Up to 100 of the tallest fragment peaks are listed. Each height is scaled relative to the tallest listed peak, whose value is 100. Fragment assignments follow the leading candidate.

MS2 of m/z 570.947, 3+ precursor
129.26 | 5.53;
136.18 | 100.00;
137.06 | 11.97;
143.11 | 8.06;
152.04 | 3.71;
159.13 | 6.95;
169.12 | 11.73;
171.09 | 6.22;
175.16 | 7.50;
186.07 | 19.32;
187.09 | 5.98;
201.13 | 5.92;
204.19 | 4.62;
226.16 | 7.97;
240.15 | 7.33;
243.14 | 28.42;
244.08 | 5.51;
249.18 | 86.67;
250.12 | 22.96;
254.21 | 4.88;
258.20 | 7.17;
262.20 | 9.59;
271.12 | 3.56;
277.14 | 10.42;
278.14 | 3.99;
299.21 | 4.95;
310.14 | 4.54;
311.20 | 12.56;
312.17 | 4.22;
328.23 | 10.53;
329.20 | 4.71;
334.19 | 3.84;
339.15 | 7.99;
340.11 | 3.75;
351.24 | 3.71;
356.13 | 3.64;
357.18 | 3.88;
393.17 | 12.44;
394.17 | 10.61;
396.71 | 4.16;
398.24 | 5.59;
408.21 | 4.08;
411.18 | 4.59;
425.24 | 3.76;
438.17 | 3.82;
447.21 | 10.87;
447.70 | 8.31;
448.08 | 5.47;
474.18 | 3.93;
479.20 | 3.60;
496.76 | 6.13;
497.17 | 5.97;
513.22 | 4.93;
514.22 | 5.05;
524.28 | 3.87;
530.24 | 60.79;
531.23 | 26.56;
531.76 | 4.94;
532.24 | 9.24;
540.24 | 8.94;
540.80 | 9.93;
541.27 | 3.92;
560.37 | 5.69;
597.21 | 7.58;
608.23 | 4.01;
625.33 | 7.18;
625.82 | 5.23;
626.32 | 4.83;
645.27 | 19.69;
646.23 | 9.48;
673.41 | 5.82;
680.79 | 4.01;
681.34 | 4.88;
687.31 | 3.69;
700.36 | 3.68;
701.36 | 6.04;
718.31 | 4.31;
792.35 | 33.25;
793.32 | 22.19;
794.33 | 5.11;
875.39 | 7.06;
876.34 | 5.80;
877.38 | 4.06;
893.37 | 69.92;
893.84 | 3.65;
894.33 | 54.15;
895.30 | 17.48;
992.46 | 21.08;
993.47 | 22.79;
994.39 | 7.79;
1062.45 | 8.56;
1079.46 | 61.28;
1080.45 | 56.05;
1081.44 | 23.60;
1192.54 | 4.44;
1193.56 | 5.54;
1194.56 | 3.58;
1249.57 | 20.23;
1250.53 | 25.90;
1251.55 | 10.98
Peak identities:
- 175.16: y1+
- 262.20: y2+
- 393.17: y3+
- 530.24: y4+
- 645.27: y5+
- 792.35: y6+
- 893.37: y7+
- 447.21: y7++
- 992.46: y8+
- 496.76: y8++
- 1079.46: y9+
- 540.24: y9++
- 1192.54: y10+
- 1249.57: y11+
- 625.33: y11++
- 277.14: b2+
- 334.19: b3+
- 513.22: y4-NH3+
- 875.39: y7-H2O+
- 1062.45: y9-NH3+
- 701.36: b7-H2O+
- 249.18: a2+
- 136.18: imm Y
- 531.23: y4+ M+1
- 646.23: y5+ M+1
Likeliest peptide: YIGQGLSVTFDHMSR
Confidence in the match: very high
Formula: C75H115N21O23S; Share of listed intensity explained: 48%; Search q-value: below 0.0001; Residues the ladder does not order: Y1-I2

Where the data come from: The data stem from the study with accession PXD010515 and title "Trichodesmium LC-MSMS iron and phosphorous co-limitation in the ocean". Material from Trichodesmium erythraeum IMS101 was analysed. Experimental condition: strain: IMS101. The protease used was trypsin. Run on Orbitrap Fusion. MS2 resolution: low (0.5 m/z tolerance).